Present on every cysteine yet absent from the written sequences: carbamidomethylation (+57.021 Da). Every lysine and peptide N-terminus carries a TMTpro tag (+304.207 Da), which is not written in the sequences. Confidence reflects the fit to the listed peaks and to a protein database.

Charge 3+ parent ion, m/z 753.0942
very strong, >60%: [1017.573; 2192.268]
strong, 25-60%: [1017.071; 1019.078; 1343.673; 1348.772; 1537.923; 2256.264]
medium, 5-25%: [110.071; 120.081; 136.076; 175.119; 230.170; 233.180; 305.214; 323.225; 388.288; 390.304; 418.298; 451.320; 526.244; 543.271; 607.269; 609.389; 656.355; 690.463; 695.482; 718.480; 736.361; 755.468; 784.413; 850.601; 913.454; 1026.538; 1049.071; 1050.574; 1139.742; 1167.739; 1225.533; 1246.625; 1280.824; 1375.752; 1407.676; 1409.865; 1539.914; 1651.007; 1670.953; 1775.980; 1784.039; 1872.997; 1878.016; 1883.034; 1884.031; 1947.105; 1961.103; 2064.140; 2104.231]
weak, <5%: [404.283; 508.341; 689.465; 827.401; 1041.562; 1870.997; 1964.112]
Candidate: LKPGYLEQLPGMM[+15.9949]R
Match confidence: 50%
Also possible: LKPGYLEQLPGM[+15.9949]MR (45%)
Ion assignments (best match): 175.119: y(1) | 607.269: y(5) | 1407.676: y(12) | 418.298: b(1) | 850.601: b(2) | 1167.739: b(5) | 1280.824: b(6) | 1409.865: b(7) | 1537.923: b(8) | 1651.007: b(9) | 543.271: y(5)-CH4SO | 656.355: y(6)-CH4SO | 784.413: y(7)-CH4SO | 913.454: y(8)-CH4SO | 1026.538: y(9)-CH4SO | 1246.625: y(11)-CH4SO | 1343.673: y(12)-CH4SO | 1775.980: y(13)-CH4SO | 390.304: a(1) | 1139.742: a(5) | 136.076: imm. Y | 305.214: intact tag

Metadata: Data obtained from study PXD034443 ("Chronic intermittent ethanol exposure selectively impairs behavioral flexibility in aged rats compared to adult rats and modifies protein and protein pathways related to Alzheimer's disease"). In terms of species, the sample is from Rattus norvegicus. Conditions of this sample: material: hippocampus; time: young adult (8 weeks old at start); tmt mix: ethanol gavage and water gavage rats; fraction: 20. Proteins were subjected to digestion with trypsin. What were the spectra measured on? Q Exactive HF.